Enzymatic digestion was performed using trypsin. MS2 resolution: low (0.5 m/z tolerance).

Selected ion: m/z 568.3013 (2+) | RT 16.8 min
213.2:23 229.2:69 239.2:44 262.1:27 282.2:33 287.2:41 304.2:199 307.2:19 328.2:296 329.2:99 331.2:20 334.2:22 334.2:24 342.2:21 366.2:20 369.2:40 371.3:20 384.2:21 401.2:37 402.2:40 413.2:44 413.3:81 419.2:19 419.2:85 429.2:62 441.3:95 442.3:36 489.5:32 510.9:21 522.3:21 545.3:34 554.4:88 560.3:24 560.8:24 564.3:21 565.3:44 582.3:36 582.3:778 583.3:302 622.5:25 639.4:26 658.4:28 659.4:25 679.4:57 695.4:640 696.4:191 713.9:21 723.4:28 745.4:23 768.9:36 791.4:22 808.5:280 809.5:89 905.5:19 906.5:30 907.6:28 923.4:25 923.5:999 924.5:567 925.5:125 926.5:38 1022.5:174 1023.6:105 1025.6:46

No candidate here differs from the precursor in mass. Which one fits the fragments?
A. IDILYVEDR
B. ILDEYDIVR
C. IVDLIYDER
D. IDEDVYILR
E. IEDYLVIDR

The answer is C, IVDLIYDER.

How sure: 99%
Explained peaks:
923.5 y7
582.3 y4
695.4 y5
924.5 y7 M+1
583.3 y4 M+1
328.2 b3
808.5 y6
304.2 y2
696.4 y5 M+1
1022.5 y8
1023.6 y8 M+1
441.3 b4
809.5 y6 M+1
554.4 b5
419.2 y3
413.3 a4
565.3 y4-NH3
287.2 y2-NH3
402.2 y3-NH3
401.2 y3-H2O
442.3 b4 M+1
906.5 y7-NH3
213.2 b2
791.4 y6-NH3
564.3 y4-H2O
905.5 y7-H2O